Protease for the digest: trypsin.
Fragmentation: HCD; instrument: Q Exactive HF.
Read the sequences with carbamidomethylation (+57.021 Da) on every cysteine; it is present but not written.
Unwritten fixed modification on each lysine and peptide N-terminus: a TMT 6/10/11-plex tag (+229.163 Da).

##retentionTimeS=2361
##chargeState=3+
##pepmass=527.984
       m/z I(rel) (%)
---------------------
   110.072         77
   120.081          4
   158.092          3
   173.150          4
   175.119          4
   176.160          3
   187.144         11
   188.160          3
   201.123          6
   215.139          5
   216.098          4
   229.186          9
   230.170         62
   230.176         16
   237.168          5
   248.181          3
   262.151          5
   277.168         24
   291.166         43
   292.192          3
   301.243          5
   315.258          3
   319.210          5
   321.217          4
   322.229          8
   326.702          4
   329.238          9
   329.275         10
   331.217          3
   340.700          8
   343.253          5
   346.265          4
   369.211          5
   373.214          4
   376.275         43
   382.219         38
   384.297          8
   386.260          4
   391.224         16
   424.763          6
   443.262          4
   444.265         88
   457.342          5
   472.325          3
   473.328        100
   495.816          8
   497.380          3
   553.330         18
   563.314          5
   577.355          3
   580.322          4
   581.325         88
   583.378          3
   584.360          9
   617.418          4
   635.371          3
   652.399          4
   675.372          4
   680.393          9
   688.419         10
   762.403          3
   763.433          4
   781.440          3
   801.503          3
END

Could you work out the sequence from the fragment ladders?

Neutral precursor mass: 1580.930 Da, from m/z 527.984 at charge 3+.

y-ion ladder, read starting at the C-terminus, from H2O plus a proton (19.018):
y1 376.275: +357.257 = K(+229.16)
y2 473.328: +97.053 = P
y4 688.419: +215.091 = a gap that fits N + T, or Q + S (order open)
y5 801.503: +113.084 = L/I
Subtracting the last y ion from MH+: 780.43 = a stretch of undetermined residues

From the N-terminus, the b series, with one proton (1.007) as its origin:
b1 329.238: +328.231 = V with the terminal +229.16
b2 444.265: +115.027 = tentatively D
b3 581.325: +137.060 = H
b4 680.393: +99.068 = V
b5 781.440: +101.047 = T

These steps get as far as V<115.027>HVTL<215.091>PK, leaving the gaps open. L = Leu or Ile.

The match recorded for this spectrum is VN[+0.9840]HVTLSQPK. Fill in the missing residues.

- N[+0.9840]: calculated 115.027, observed 115.027
- SQ: calculated 215.091, observed 215.091
Calculated mass 1580.929 Da; observed 1580.930 Da.

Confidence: 0.99
Peak identities: {"473.328": "y2", "444.265": "b2", "581.325": "b3", "110.072": "imm. H", "230.170": "intact tag", "291.166": "b3^2", "376.275": "y1", "382.219": "b5-H2O^2", "553.330": "a3", "391.224": "b5^2", "187.144": "internal TL-CO", "688.419": "y4", "584.360": "y3-NH3", "680.393": "b4", "329.238": "b1", "340.700": "b4^2", "201.123": "internal VT", "301.243": "a1", "237.168": "y2^2", "563.314": "b3-H2O", "215.139": "internal TL", "216.098": "internal SQ", "763.433": "b5-H2O", "443.262": "y6-NH3^2", "652.399": "a4", "801.503": "y5", "781.440": "b5", "583.378": "y3-H2O"}